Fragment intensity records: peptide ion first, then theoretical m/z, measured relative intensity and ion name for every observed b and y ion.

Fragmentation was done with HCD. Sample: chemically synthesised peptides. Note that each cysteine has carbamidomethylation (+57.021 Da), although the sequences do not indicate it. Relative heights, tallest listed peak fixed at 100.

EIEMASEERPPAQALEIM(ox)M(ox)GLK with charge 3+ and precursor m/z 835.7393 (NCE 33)
147.113, 26 <y1>; 243.134, 78 <b2>; 260.197, 9 <y2>; 317.218, 22 <y3>;
372.177, 72 <b3>; 427.212, 6 <y7^2+>; 464.254, 14 <y4>; 503.217, 10 <b4>;
538.240, 4 <b9^2+>; 574.254, 9 <b5>; 583.301, 7 <y10^2+>; 611.289, 11 <y5>;
715.873, 9 <y13^2+>; 724.373, 9 <y6>; 793.923, 13 <y14^2+>; 853.416, 16 <y7>;
858.445, 24 <y15^2+>; 922.966, 21 <y16^2+>; 966.482, 100 <y17^2+>; 1002.000, 72 <y18^2+>;
1037.537, 14 <y9>; 1067.521, 30 <y19^2+>; 1075.472, 9 <b9>; 1132.042, 26 <y20^2+>;
1188.584, 5 <y21^2+>; 1430.738, 8 <y13>; 1539.711, 12 <b14>; 1652.795, 6 <b15>

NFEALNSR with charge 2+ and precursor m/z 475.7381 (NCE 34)
175.119, 27 <y1>; 262.119, 17 <b2>; 262.151, 7 <y2>; 376.194, 20 <y3>;
391.161, 11 <b3>; 489.278, 27 <y4>; 560.315, 90 <y5>; 689.358, 100 <y6>;
836.426, 6 <y7>

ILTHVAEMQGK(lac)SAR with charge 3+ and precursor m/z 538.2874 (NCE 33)
175.119, 15 <y1>; 227.175, 7 <b2>; 246.156, 6 <y2>; 267.156, 4 <y4^2+>;
282.679, 1 <b5^2+>; 295.666, 2 <y5^2+>; 333.188, 32 <y3>; 359.696, 1 <y6^2+>;
382.719, 3 <b7^2+>; 448.239, 1 <b8^2+>; 465.282, 9 <b4>; 533.304, 14 <y4>;
564.350, 14 <b5>; 590.326, 100 <y5>; 635.388, 12 <b6>; 643.320, 3 <y11^2+>;
693.843, 2 <y12^2+>; 718.384, 32 <y6>; 750.385, 1 <y13^2+>; 764.430, 41 <b7>;
849.425, 8 <y7>; 895.471, 12 <b8>; 978.467, 4 <y8>; 1023.529, 1 <b9>;
1049.504, 10 <y9>; 1080.551, 3 <b10>; 1148.573, 6 <y10>

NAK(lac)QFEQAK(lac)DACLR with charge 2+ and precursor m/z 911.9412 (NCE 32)
175.119, 35 <y1>; 186.087, 9 <b2>; 288.203, 10 <y2>; 386.203, 100 <b3>;
514.262, 7 <b4>; 595.296, 2 <b9^2+>; 661.330, 10 <b5>; 790.373, 1 <b6>;
1189.585, 1 <b9>; 1304.612, 1 <b10>

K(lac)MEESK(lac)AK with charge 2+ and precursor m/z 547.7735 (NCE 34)
147.113, 20 <y1>; 218.150, 10 <y2>; 332.164, 18 <b2>; 418.266, 8 <y3>;
461.206, 13 <b3>; 505.298, 21 <y4>; 590.249, 2 <b4>; 634.341, 23 <y5>;
677.281, 3 <b5>; 763.383, 100 <y6>; 877.397, 2 <b6>; 894.424, 59 <y7>

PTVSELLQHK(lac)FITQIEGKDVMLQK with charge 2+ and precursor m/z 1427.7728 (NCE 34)
147.113, 33 <y1>; 199.108, 100 <b2>; 275.171, 71 <y2>; 298.176, 95 <b3>;
388.255, 66 <y3>; 1352.721, 52 <b11>

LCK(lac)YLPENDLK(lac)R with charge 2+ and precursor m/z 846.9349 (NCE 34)
175.119, 9 <y1>; 375.235, 1 <y2>; 472.246, 2 <y7^2+>; 488.319, 9 <y3>;
603.346, 1 <y4>; 717.389, 6 <y5>; 846.432, 6 <y6>; 943.484, 100 <y7>;
1056.568, 24 <y8>; 1219.632, 28 <y9>; 1419.748, 12 <y10>

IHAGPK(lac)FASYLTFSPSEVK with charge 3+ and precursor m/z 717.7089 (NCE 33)
147.113, 89 <y1>; 246.181, 34 <y2>; 251.150, 24 <b2>; 338.692, 24 <b6^2+>;
379.209, 12 <b4>; 397.208, 12 <y7^2+>; 412.227, 14 <b7^2+>; 491.261, 19 <b9^2+>;
559.309, 95 <y5>; 629.322, 19 <y11^2+>; 629.335, 19 <b11^2+>; 646.341, 72 <y6>;
676.378, 32 <b6>; 793.409, 71 <y7>; 823.446, 35 <b7>; 886.959, 25 <y15^2+>;
894.457, 100 <y8>; 953.473, 16 <b17^2+>; 981.515, 34 <b9>; 1007.541, 58 <y9>;
1144.579, 59 <b10>; 1257.636, 33 <y11>